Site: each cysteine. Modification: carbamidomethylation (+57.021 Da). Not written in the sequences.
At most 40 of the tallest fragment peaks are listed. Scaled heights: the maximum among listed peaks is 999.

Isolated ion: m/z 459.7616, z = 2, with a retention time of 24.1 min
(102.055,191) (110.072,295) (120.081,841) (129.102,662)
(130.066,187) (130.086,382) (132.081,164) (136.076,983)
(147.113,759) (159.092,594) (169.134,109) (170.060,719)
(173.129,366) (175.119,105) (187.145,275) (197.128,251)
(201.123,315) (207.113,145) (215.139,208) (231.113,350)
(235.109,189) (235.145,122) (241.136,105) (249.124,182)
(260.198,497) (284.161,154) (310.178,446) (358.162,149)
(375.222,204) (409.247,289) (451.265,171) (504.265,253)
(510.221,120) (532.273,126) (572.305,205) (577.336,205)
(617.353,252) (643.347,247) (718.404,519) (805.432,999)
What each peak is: imm. E at 102.055, y(1)-H2O at 129.102, y(1)-NH3 at 130.086, y(1) at 147.113, a(2) at 173.129, b(2) at 201.123, y(2) at 260.198, b(3)-H2O at 284.161, int(LED) at 358.162, y(3) at 375.222, y(4) at 504.265, y(5) at 617.353, y(6) at 718.404, y(7) at 805.432
Best hit: ISTLEDLK
Posterior probability: 99%
Mods: none | Elemental formula: C40H71N9O15 | Monoisotopic mass: 917.5070 Da | Mass error: +1.8 ppm | Share of listed intensity explained: 43% | Backbone bonds with an ion: 7 of 7 | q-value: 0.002 | Neutral mass: 917.509 Da | Termini: one end was not made by the enzyme

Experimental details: Sample details: organism: Plasmodium falciparum; strain: NF54; extract: streptavidin pull-down of biotinylated proteins; method: nanoLC-MS/MS Orbitrap Exploris 480 DDA positive mode. Peptides were generated by digestion with trypsin. Fragmentation technique: HCD.